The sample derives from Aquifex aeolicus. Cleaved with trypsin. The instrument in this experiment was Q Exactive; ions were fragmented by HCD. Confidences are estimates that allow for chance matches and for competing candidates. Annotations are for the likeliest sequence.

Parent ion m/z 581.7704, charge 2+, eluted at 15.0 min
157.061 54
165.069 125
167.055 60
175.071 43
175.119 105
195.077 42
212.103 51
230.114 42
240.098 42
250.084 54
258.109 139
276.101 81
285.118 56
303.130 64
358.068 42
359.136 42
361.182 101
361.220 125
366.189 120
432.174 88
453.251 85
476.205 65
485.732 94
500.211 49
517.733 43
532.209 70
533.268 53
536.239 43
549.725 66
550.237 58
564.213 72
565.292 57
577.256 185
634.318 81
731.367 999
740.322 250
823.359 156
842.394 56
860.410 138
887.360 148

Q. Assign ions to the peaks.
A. 175.119 y(1), 361.220 y(3), 533.268 y(5), 634.318 y(6), 731.367 y(7), 366.189 y(7)(2+), 860.410 y(8), 175.071 b(2), 303.130 b(3), 432.174 b(4), 842.394 y(8)-H2O, 485.732 y(9)-H2O(2+), 157.061 b(2)-H2O, 285.118 b(3)-H2O, 230.114 int(QE-CO), 240.098 int(QE-H2O), 258.109 int(QE)

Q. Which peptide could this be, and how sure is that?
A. SSQEPTGN(deam)SVR
Posterior probability: 0.98
Lower-ranked matches: none close

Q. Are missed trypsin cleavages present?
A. None.

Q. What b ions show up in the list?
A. b2, b3 and b4.

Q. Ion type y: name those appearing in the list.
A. y1, y3, y5, y6, y7 and y8.